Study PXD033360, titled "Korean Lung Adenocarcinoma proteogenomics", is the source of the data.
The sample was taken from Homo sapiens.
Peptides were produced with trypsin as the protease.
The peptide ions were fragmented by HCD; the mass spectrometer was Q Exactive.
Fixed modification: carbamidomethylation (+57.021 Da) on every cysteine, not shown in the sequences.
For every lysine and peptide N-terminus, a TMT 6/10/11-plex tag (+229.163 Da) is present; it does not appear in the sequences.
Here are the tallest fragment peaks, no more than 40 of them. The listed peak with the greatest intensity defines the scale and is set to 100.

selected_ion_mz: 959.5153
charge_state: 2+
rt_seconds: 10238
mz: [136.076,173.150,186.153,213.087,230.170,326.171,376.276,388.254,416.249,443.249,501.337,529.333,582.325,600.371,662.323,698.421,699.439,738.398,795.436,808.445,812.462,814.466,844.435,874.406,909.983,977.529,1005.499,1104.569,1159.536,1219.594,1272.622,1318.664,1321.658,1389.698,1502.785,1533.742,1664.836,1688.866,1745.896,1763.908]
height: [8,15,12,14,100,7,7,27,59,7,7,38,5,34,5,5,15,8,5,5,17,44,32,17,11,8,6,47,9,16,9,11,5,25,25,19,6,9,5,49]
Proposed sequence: WLAVDYENVRPDIV [near certain, 99%]
Formula: C86[13C]4H137N20[15N]O25
Monoisotopic mass: 1917.0199 Da
Intensity explained: 75%
Bonds covered: 10 of 13
Precursor neutral mass: 1917.016 Da
Cleavage: one end was not made by the enzyme
Peak identities: tag ion = 230.170 | b1 = 416.249 | y9 = 1104.569 | b5 = 814.466 | b2 = 529.333 | b3 = 600.371 | b12++ = 844.435 | a1 = 388.254 | y12 = 1389.698 | y13 = 1502.785 | y7 = 812.462 | y10 = 1219.594 | b4 = 699.439 | internal PD = 213.087 | y11 = 1318.664 | b10++ = 738.398 | imm(Y) = 136.076 | b6 = 977.529 | internal PDI = 326.171 | a2 = 501.337 | y4 = 443.249 | y7-NH3 = 795.436 | y5-NH3 = 582.325 | y6 = 698.421